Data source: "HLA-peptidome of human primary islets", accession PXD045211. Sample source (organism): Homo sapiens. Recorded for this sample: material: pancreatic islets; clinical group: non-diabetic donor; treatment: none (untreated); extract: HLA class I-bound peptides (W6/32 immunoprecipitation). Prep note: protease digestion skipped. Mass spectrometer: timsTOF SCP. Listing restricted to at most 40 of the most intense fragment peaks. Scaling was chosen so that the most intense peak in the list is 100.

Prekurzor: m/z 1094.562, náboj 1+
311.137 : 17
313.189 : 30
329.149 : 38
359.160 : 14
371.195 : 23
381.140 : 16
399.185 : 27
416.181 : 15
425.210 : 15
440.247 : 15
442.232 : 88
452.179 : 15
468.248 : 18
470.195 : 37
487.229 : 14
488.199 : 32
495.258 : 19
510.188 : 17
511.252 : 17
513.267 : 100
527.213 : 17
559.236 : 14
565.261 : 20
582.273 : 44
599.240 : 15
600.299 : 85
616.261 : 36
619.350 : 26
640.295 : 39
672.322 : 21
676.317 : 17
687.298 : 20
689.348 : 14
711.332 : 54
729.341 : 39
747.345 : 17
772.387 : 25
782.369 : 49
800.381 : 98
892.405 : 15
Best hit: ALQEASEAYL
ID confidence: 0.90
Next best: n/a
Molecular formula: C48H75N11O18 | Share of listed intensity explained: 60% | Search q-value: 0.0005 | Precursor neutral mass: 1093.555 Da | Order taken from the database: A1-Q3, Y9-L10
What each peak is: [(582.27, "y5"), (782.37, "y7"), (313.19, "b3"), (442.23, "b4"), (513.27, "b5"), (600.30, "b6"), (729.34, "b7"), (800.38, "b8"), (892.41, "y8-H2O"), (711.33, "b7-H2O"), (772.39, "a8"), (311.14, "int QEA-H2O"), (329.15, "int QEA"), (359.16, "int ASEA"), (371.20, "int LQE"), (416.18, "int QEAS")]